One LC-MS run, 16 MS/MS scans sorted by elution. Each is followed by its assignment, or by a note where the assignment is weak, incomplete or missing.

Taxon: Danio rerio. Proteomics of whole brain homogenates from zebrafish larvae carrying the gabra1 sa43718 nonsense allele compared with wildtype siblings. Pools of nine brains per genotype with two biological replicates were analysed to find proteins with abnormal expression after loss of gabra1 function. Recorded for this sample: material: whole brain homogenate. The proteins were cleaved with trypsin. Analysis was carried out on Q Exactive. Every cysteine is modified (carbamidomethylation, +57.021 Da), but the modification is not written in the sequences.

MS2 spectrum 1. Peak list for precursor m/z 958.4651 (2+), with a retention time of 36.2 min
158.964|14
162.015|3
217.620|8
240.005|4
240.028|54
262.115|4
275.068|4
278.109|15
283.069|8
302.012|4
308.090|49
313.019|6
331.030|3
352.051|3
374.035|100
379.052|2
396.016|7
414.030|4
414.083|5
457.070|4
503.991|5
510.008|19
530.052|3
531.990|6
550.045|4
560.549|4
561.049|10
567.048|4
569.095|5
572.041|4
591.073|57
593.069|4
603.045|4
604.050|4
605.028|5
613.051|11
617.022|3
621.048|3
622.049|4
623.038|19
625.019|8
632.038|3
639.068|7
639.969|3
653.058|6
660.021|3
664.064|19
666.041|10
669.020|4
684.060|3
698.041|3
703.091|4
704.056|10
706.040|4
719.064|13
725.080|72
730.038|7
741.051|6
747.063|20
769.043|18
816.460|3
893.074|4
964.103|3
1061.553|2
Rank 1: VSKENHCGSTSGPFRPR
Conf.: 0.60
Other contenders: other, 0.40
Annotated peaks:
816.460: y7
1061.553: y10

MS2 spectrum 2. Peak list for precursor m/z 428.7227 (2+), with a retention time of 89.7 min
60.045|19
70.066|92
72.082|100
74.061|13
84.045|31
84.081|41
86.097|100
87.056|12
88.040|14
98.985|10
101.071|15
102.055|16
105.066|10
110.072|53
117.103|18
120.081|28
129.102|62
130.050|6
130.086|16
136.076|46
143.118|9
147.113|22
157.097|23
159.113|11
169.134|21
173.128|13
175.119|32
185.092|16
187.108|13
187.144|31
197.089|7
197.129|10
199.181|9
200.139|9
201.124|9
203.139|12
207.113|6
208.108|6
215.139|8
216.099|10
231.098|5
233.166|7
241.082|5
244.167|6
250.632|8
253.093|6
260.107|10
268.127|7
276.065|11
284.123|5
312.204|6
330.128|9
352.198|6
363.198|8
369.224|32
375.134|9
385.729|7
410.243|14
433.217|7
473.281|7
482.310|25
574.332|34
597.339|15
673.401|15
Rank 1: no reliable match

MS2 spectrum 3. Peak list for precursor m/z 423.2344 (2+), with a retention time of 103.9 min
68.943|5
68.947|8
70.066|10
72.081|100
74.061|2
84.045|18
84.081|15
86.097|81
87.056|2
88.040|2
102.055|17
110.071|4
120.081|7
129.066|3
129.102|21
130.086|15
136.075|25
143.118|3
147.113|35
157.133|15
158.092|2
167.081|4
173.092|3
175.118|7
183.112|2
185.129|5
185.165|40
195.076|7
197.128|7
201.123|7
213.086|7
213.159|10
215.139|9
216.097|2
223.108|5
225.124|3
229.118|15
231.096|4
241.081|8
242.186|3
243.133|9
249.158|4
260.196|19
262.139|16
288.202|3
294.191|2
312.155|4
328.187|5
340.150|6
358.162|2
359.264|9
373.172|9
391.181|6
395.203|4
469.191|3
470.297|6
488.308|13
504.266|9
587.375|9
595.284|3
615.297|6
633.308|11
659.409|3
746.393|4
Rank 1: EEVEVLK
Conf.: 0.85
Other contenders: other, 0.15
Annotated peaks:
147.113: y1
260.196: y2
359.264: y3
488.308: y4
587.375: y5
294.191: y5^2
358.162: b3
129.102: y1-H2O
130.086: y1-NH3
242.186: y2-H2O
470.297: y4-H2O
241.081: b2-H2O
340.150: b3-H2O
469.191: b4-H2O
102.055: a1
231.096: a2
185.165: internal VL-CO
201.123: internal EV-CO
213.159: internal VL
229.118: internal EV
328.187: internal VEV
72.081: Imm-V
84.045: Imm-E-H2O
84.081: Imm-K-NH3
86.097: Imm-L/I

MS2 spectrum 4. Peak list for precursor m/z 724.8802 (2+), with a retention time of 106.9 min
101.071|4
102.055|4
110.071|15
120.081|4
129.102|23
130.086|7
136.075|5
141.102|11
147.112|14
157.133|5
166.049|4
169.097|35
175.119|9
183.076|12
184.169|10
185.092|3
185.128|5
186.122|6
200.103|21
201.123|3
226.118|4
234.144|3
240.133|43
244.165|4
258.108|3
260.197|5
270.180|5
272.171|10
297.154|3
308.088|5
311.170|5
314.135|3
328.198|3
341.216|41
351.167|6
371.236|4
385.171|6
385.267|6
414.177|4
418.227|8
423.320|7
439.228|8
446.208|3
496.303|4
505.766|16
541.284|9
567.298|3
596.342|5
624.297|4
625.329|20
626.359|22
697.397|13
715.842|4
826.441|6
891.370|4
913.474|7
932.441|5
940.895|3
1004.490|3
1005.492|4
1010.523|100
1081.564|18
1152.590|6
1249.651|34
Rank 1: AGPNVPSPAVTKHSS
Conf.: 0.60
Other contenders: other, 0.40
Annotated peaks:
826.441: y8
913.474: y9
1010.523: y10
505.766: y10^2
226.118: b3
439.228: b5
101.071: a2
311.170: internal PNV
110.071: Imm-H

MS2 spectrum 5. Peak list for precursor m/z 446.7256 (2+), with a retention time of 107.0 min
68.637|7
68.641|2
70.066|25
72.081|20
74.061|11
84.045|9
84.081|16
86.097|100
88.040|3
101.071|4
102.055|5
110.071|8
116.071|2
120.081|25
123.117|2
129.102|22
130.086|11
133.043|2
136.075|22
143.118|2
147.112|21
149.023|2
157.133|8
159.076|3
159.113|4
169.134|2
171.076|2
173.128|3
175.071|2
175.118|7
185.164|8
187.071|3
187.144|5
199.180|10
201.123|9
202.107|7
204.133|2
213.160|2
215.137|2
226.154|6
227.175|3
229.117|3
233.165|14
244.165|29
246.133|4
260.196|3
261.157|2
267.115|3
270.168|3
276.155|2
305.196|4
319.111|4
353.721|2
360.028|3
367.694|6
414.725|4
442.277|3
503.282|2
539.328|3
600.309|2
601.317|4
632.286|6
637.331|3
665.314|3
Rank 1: unknown

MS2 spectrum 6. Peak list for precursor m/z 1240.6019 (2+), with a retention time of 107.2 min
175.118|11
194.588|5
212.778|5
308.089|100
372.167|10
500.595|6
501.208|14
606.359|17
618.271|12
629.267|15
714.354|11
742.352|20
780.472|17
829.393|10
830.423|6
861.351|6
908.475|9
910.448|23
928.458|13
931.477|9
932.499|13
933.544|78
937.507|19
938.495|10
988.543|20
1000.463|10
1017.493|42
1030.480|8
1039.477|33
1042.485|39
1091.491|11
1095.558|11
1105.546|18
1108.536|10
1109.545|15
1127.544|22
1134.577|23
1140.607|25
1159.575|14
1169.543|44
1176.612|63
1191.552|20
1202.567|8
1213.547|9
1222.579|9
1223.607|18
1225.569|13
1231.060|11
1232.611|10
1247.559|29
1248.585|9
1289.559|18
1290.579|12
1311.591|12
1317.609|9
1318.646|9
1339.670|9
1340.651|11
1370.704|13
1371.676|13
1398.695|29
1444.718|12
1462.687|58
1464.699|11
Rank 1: ILFKNDDFM[+15.9949]NALVNSYVMSSR
Conf.: 0.60
Other contenders: other, 0.40
Annotated peaks:
175.118: y1
742.352: y6
829.393: y7
1042.485: y9
1340.651: y12

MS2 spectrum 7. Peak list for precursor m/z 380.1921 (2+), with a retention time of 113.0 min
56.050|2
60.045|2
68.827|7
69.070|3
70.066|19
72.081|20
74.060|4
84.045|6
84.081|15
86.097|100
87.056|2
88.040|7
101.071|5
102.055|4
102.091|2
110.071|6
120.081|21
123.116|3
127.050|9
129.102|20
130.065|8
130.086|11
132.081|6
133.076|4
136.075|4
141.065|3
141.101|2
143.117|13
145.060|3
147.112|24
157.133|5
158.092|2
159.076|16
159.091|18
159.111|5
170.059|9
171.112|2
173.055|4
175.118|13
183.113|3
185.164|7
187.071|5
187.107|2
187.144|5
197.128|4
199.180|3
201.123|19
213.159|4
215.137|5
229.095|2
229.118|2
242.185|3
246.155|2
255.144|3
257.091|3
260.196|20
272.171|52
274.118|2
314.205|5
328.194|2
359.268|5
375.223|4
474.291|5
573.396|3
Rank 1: TGQSNPR
Conf.: 0.30
Other contenders: other, 0.70
Annotated peaks:
175.118: y1
272.171: y2
159.076: b2
158.092: y1-NH3
255.144: y2-NH3
141.065: b2-H2O
74.060: a1
60.045: Imm-S
70.066: Imm-P
84.045: Imm-Q-NH3
87.056: Imm-N
101.071: Imm-Q

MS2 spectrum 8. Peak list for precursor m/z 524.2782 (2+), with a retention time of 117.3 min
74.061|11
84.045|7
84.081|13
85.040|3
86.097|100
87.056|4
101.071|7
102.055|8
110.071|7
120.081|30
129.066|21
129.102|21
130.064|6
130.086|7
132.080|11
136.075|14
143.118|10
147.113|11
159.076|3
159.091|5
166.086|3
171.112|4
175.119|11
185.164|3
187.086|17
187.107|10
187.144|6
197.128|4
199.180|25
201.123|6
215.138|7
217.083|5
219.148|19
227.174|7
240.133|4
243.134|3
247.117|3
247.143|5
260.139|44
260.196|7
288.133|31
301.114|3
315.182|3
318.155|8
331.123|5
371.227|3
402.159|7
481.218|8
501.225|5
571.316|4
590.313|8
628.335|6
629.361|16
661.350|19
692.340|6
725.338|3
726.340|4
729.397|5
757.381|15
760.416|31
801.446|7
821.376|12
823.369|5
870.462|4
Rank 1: TWVASNEIK
Conf.: 0.85
Other contenders: other, 0.15
Annotated peaks:
147.113: y1
260.196: y2
590.313: y5
661.350: y6
760.416: y7
288.133: b2
129.102: y1-H2O
130.086: y1-NH3
371.227: y3-H2O
74.061: a1
260.139: a2
331.123: internal SNE
402.159: internal ASNE
84.045: Imm-E-H2O
84.081: Imm-K-NH3
86.097: Imm-L/I
87.056: Imm-N
102.055: Imm-E
159.091: Imm-W

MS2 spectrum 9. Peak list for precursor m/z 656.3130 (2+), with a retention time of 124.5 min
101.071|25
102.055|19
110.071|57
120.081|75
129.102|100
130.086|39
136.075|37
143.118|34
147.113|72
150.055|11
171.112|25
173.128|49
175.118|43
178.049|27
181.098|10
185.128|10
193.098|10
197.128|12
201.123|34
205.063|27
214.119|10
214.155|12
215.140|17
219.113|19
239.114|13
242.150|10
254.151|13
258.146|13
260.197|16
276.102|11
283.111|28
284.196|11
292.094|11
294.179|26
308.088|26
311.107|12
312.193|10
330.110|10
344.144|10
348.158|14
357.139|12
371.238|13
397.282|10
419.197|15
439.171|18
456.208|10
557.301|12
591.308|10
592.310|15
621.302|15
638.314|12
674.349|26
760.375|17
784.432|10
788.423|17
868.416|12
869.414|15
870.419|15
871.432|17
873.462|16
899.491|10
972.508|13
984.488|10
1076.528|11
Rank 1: M[+15.9949]YQIGNQWQK
Conf.: 0.65
Other contenders: other, 0.35
Annotated peaks:
147.113: y1
760.375: y6
873.462: y7
311.107: b2
439.171: b3
129.102: y1-H2O
130.086: y1-NH3
258.146: y2-NH3
984.488: y8-NH3
283.111: a2
101.071: Imm-Q
136.075: Imm-Y

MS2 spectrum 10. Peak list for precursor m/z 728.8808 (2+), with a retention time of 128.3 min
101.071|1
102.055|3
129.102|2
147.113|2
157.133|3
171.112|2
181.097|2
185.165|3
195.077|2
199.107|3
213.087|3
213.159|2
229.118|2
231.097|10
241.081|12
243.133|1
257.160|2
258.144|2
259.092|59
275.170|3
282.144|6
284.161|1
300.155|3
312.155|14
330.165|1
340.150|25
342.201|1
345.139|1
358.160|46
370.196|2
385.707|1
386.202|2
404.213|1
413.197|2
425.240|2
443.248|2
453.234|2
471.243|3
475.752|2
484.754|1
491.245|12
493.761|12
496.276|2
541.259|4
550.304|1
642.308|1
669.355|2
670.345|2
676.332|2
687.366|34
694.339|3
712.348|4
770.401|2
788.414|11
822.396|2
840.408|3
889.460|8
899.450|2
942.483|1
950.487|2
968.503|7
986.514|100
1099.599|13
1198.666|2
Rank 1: none found

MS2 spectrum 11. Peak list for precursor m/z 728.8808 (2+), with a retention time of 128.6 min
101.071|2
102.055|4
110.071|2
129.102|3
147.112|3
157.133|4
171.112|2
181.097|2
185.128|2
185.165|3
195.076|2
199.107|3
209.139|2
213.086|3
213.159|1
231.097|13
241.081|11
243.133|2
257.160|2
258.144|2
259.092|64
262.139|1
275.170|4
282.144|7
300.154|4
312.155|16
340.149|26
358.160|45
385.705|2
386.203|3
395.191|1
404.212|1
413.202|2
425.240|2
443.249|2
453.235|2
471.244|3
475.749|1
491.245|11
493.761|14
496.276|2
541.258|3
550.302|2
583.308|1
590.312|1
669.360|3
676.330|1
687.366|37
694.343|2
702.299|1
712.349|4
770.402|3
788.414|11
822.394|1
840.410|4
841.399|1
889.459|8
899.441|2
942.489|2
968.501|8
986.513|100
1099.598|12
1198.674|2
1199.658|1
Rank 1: none found

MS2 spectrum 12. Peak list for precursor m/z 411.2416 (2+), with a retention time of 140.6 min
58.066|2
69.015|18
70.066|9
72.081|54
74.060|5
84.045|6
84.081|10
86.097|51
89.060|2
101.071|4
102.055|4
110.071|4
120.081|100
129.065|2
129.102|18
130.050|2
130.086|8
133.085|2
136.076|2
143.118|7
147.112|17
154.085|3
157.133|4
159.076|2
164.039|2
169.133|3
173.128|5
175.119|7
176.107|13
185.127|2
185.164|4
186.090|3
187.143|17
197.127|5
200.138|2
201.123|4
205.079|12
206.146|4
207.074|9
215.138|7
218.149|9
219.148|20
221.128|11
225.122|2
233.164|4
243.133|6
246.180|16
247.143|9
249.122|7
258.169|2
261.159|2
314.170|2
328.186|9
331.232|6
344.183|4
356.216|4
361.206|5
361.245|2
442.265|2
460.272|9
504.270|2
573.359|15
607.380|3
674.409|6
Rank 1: FTIELAK
Conf.: 0.95
Other contenders: nothing close
Annotated peaks:
147.112: y1
218.149: y2
331.232: y3
460.272: y4
573.359: y5
674.409: y6
249.122: b2
129.102: y1-H2O
130.086: y1-NH3
200.138: y2-H2O
201.123: y2-NH3
442.265: y4-H2O
221.128: a2
157.133: internal LA-CO
185.127: internal LA
187.143: internal TI-CO
197.127: internal TI-H2O
215.138: internal TI
225.122: internal IE-H2O
243.133: internal IE
314.170: internal ELA
344.183: internal TIE
356.216: internal IEL
74.060: Imm-T
84.045: Imm-E-H2O
84.081: Imm-K-NH3
86.097: Imm-L/I
102.055: Imm-E
120.081: Imm-F

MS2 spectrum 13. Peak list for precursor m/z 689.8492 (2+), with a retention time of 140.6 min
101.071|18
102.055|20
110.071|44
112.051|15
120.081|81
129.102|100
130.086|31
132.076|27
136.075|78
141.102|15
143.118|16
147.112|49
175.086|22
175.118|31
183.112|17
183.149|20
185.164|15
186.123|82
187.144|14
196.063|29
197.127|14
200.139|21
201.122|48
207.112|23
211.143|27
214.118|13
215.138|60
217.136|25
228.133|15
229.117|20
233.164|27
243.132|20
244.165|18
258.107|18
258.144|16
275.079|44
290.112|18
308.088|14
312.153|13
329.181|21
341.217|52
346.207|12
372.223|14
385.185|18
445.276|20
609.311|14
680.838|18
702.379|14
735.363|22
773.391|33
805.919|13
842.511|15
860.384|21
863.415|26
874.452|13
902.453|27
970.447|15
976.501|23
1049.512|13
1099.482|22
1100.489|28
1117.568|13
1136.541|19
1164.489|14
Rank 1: EISFEAEQANIK
Conf.: 0.85
Other contenders: other, 0.15
Annotated peaks:
147.112: y1
445.276: y4
702.379: y6
902.453: y8
1049.512: y9
1136.541: y10
243.132: b2
129.102: y1-H2O
130.086: y1-NH3
312.153: b3-H2O
102.055: a1
215.138: a2
680.838: precursor-H2O^2
101.071: Imm-Q
120.081: Imm-F

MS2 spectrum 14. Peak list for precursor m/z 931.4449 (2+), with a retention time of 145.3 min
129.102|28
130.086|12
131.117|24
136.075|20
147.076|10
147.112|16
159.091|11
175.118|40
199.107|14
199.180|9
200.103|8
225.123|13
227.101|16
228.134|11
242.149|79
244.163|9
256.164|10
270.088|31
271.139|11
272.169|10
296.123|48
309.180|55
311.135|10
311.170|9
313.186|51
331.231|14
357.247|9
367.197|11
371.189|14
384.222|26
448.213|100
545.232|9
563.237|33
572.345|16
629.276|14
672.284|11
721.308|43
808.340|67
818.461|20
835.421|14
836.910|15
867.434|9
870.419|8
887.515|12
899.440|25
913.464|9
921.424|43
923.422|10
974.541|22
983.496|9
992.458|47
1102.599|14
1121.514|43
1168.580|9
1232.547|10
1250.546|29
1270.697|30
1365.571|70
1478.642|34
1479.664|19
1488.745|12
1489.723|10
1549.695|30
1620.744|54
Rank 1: LQAALDEEALSGTNGSER with an M+1 precursor
Conf.: 0.25
Other contenders: AGLAM[+15.9949]PEKQQEISQCR, 0.15; other, 0.60
The fragments do not clearly separate these candidates.
Annotated peaks, taking the likeliest candidate:
175.118: y1
448.213: y4
242.149: b2
313.186: b3
384.222: b4
870.419: b8
545.232: y5-NH3
225.123: b2-NH3
367.197: b4-NH3
256.164: internal AAL
271.139: internal QAA
371.189: internal AALD

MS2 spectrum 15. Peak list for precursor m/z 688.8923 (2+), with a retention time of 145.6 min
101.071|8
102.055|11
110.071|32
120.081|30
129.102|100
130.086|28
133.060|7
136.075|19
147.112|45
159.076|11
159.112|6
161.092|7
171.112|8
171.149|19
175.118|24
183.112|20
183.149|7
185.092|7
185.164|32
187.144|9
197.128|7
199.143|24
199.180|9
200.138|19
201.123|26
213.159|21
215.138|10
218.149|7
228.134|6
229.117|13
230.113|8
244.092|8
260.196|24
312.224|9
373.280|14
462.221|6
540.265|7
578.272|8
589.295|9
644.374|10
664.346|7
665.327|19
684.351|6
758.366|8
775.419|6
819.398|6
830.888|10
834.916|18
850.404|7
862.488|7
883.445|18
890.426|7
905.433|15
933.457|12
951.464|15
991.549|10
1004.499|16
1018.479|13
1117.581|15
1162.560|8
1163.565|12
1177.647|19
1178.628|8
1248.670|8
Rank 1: VVLLTGETSTDLK with an M+1 precursor
Conf.: 0.85
Other contenders: other, 0.15
Annotated peaks:
147.112: y1
260.196: y2
664.346: y6
850.404: y8
951.464: y9
1177.647: y11
199.143: b2
312.224: b3
129.102: y1-H2O
130.086: y1-NH3
933.457: y9-H2O
171.149: a2
102.055: Imm-E

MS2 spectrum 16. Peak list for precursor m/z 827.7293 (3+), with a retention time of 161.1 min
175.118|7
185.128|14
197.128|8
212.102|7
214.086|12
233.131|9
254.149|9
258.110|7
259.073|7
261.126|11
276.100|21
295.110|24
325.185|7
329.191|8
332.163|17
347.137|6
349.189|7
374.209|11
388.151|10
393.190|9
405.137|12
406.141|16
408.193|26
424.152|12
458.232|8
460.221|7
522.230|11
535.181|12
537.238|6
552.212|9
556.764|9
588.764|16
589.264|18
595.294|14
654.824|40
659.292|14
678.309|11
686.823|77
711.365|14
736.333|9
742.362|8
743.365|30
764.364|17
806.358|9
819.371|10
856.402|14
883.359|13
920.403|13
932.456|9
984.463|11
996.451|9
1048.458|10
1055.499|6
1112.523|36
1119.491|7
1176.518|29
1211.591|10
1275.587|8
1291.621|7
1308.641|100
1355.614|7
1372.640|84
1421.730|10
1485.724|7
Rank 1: no confident match